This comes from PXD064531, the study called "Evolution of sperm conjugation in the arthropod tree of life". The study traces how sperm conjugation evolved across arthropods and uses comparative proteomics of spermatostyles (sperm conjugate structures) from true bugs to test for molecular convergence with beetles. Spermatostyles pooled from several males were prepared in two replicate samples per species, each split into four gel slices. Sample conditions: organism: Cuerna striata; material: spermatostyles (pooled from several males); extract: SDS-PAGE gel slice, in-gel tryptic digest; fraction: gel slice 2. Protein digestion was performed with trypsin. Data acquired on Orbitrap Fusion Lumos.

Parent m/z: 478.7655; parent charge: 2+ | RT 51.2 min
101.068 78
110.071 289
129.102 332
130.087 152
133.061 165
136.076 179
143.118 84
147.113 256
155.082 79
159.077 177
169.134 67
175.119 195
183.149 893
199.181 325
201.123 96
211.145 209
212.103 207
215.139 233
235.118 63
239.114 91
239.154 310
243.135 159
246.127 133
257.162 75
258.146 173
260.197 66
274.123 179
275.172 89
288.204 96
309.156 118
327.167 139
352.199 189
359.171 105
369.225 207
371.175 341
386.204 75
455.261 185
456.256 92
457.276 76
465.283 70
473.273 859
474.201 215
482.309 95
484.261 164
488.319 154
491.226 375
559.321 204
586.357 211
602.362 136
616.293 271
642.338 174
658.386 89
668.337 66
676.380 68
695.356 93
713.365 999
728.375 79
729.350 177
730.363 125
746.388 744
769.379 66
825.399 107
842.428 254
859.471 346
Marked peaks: 147.113 y1 +K; 275.172 y2 +Q; 473.273 y4 +PT; 586.357 y5 +L; 746.388 y6 +C[Carbamidomethyl]; 859.471 y7 +I; 211.145 b2 +PI; 371.175 b3 +C[Carbamidomethyl]; 484.261 b4 +L; 129.102 y1-H2O; 130.087 y1-NH3; 257.162 y2-H2O; 258.146 y2-NH3; 455.261 y4-H2O; 728.375 y6-H2O; 183.149 a2; 309.156 int. PTQ-H2O; 327.167 int. PTQ
Candidate sequences:
#1 PIC[Carbamidomethyl]LPTQK (confidence 99%)
Elemental formula: C42H73N11O12S; Monoisotopic mass: 955.5161 Da; Mass error: +0.4 ppm; Backbone bonds with an ion: 6 of 7; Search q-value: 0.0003; Protein match: Peptidase S1 domain-containing protein (g.5876, A0A1B6ER95); Neutral mass: 955.516 Da